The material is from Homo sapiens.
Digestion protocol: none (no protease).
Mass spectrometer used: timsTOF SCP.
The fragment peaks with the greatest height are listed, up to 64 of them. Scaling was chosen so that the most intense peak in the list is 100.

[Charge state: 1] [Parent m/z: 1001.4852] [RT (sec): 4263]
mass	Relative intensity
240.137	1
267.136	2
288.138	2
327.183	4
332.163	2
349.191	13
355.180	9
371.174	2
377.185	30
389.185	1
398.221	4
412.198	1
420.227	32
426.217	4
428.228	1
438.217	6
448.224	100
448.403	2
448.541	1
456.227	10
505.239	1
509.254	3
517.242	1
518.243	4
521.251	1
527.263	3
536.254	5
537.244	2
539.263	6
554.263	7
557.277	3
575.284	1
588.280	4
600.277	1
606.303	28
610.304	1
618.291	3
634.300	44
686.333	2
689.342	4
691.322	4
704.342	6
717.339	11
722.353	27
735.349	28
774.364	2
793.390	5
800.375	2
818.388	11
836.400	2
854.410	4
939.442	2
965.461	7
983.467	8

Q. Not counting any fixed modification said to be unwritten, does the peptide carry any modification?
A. Yes, it bears cyclisation to pyroglutamate on the N-terminus.

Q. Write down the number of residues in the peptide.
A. It has 9 residues.

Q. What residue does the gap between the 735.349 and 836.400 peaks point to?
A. Here the gap is 101.051, a match for threonine (T) with its residue mass of 101.048.

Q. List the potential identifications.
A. [-17.0265]-QPAPAWTTF (99%)

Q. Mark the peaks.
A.
240.137 internal APA
267.136 y2
288.138 internal WT
349.191 a4
355.180 internal PAW
371.174 internal WTT-H2O
377.185 b4
389.185 internal WTT
420.227 a5
426.217 internal APAW
448.224 b5
456.227 internal PAWT
536.254 y4-H2O
554.263 y4
557.277 internal PAWTT
606.303 a6
634.300 b6
704.342 y6-H2O
717.339 b7-H2O
722.353 y6
735.349 b7
793.390 y7
818.388 b8-H2O
836.400 b8
983.467 p-H2O

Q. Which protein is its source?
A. Solute carrier family 53 member 1 (XPR1, Q9UBH6), residues 227 to 235.

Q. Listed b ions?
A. b4, b5, b6, b7 and b8.

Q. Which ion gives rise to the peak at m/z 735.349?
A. m/z 735.349 is b7: the first 7 residues (QPAPAWT), charge 1+.

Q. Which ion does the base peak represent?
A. m/z 448.224 = b5; the first 5 residues (QPAPA), charge 1+.